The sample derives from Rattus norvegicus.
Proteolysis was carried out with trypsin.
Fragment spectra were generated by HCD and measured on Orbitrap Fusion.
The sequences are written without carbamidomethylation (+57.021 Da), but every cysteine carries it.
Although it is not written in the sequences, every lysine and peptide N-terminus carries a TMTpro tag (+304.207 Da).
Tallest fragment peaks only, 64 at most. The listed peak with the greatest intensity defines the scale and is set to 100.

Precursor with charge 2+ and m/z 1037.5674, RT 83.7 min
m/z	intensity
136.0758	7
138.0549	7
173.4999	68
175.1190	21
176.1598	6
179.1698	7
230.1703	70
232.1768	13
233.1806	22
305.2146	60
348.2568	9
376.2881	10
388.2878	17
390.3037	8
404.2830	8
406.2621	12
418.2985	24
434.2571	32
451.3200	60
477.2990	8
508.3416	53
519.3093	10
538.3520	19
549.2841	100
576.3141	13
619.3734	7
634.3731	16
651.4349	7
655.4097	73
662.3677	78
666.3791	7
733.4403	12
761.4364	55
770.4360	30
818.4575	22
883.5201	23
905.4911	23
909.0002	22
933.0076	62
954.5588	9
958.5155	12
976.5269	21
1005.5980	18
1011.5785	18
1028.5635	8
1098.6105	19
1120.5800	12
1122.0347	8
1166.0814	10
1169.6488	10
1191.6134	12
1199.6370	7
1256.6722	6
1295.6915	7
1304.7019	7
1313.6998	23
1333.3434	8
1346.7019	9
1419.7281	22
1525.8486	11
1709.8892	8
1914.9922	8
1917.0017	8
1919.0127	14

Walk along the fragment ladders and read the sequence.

In neutral form, the 2+ precursor at m/z 1037.5674 has a mass of 2073.120 Da.

The y ladder begins at 19.018 (water plus a proton) and is read from the C-terminus:
y1 451.3200: +432.3022 = K(+304.21)
y2 508.3416: +57.0216 = G
y3 655.4097: +147.0681 = F
y4 770.4360: +115.0263 = D
y5 883.5201: +113.0841 = L/I
y6 954.5588: +71.0387 = A
y7 1011.5785: +57.0197 = G
y8 1098.6105: +87.0320 = S
y9 1169.6488: +71.0383 = A
y10 1256.6722: +87.0234 = S
y11 1313.6998: +57.0276 = G
y13 1525.8486: +212.1488 = perhaps L/I + V (order unknown)
Subtract the last y ion from the whole peptide (MH+): 548.28 = perhaps D + E, or M(+15.99) + P, after taking off the terminal +304.21 (order unknown)

b ladder from the N-terminus, baseline proton = 1.007:
b1 434.2571: +433.2498 = E with the terminal +304.21
b2 549.2841: +115.0270 = D
b3 662.3677: +113.0836 = L/I
b4 761.4364: +99.0687 = V
b5 818.4575: +57.0211 = G
b6 905.4911: +87.0336 = S
b7 976.5269: +71.0358 = A
b9 1120.5800: +144.0531 = perhaps G + S (order unknown)
b10 1191.6134: +71.0334 = A
b11 1304.7019: +113.0885 = L/I
b12 1419.7281: +115.0262 = D
Subtracting water and the last b ion from MH+: 636.39 = unidentified residues

It matches EDLVGSASGALDFGK, which is 2073.124 Da by calculation. Telling L from I takes more than these masses.

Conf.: high
Ions assigned: 305.2146 (cleaved tag); 406.2621 (a1); 434.2571 (b1); 451.3200 (y1); 508.3416 (y2); 549.2841 (b2); 634.3731 (a3); 655.4097 (y3); 662.3677 (b3); 733.4403 (a4); 761.4364 (b4); 770.4360 (y4); 818.4575 (b5); 883.5201 (y5); 905.4911 (b6); 954.5588 (y6); 958.5155 (b7-H2O); 976.5269 (b7); 1011.5785 (y7); 1028.5635 (precursor-H2O^2); 1098.6105 (y8); 1120.5800 (b9); 1169.6488 (y9); 1191.6134 (b10); 1256.6722 (y10); 1295.6915 (y11-H2O); 1304.7019 (b11); 1313.6998 (y11); 1419.7281 (b12); 1525.8486 (y13)